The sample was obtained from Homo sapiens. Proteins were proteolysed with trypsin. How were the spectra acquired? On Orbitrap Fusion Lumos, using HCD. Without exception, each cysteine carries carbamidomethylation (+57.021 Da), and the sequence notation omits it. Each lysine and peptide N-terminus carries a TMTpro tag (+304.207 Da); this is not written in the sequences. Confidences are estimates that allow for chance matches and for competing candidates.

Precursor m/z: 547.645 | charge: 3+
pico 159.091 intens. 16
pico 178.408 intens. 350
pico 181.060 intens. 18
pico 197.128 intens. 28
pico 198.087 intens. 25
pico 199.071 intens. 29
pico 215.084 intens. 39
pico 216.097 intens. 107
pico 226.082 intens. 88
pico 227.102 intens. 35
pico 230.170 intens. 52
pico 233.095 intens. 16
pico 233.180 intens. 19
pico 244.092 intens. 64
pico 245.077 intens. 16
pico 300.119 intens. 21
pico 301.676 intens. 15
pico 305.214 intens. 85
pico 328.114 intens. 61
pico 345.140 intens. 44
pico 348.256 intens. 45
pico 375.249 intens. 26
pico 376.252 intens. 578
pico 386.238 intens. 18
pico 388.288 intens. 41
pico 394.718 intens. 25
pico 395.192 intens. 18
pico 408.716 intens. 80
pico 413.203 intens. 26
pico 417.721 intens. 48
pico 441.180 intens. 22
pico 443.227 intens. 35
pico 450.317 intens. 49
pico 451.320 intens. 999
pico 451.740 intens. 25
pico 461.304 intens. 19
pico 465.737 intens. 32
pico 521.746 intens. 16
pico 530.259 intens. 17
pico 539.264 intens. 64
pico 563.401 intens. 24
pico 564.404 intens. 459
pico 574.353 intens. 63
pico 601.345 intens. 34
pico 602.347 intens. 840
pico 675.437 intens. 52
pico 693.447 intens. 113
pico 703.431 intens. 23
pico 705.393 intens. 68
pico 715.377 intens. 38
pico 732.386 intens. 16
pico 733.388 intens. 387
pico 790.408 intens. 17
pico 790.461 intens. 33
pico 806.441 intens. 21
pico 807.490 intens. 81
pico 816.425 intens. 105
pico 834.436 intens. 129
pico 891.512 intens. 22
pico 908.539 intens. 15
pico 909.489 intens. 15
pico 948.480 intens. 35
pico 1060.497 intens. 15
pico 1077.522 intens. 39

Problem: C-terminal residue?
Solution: The residue is lysine (K).

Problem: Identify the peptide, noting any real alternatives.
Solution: APEMTNELK
Match probability: 99%
Alternatives: none found

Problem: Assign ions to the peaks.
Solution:
ion	m/z
y1	451.320
b3	602.347
b1	376.252
y2	564.404
b4	733.388
b5	834.436
y3	693.447
TN internal	216.097
b5-H2O	816.425
NE-H2O internal	226.082
cleaved tag	305.214
y4	807.490
a4	705.393
NE internal	244.092
a3	574.353
y3-H2O	675.437
a1	348.256
TNE internal	345.140
b7	1077.522
MT-H2O internal	215.084
b4-H2O	715.377
PE internal	227.102
b6	948.480
y4-NH3	790.461
TN-H2O internal	198.087
y5-NH3	891.512
a5	806.441
MT internal	233.095
b7-NH3	1060.497
y5	908.539

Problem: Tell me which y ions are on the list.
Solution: y1, y2, y3, y4 and y5.